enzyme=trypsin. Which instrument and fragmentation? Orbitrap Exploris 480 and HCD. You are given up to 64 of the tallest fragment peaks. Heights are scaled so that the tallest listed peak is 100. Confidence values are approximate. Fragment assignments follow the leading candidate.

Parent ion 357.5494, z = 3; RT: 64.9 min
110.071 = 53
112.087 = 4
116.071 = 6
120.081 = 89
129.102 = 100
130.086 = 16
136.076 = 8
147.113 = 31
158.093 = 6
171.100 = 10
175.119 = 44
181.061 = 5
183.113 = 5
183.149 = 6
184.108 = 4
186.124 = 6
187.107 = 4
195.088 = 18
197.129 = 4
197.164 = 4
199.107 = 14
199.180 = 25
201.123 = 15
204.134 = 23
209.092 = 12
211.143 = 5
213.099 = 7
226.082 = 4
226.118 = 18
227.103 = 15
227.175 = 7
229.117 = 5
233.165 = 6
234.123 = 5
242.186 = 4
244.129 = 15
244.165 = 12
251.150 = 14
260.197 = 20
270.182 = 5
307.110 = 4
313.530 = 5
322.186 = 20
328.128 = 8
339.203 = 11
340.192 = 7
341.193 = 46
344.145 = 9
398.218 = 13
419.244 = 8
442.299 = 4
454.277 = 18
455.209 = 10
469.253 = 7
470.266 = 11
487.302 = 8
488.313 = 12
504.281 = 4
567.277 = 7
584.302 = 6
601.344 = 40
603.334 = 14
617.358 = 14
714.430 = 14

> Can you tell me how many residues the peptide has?
Residue count: 9.

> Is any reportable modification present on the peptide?
No, nothing to report.

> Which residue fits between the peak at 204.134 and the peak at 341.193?
Measured gap 137.059 versus residue mass 137.059: a match to histidine (H).

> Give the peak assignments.
110.071 -> H immonium | 120.081 -> F immonium | 129.102 -> y1-H2O | 130.086 -> y1-NH3 | 147.113 -> y1 | 171.100 -> y3^2 | 186.124 -> y2-H2O | 187.107 -> y2-NH3 | 195.088 -> int HG | 199.180 -> int II-CO | 204.134 -> y2 | 226.118 -> b2-H2O | 227.103 -> b2-NH3 | 227.175 -> int II | 242.186 -> int KI | 244.129 -> b2 | 251.150 -> int LH | 339.203 -> b3-H2O | 341.193 -> y3 | 398.218 -> int FLH | 454.277 -> y4 | 601.344 -> y5 | 714.430 -> y6

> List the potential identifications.
DKIIFLHGK (99%)

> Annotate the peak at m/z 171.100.
m/z 171.100, ion y3^2, the last 3 residues (HGK), charge 2+.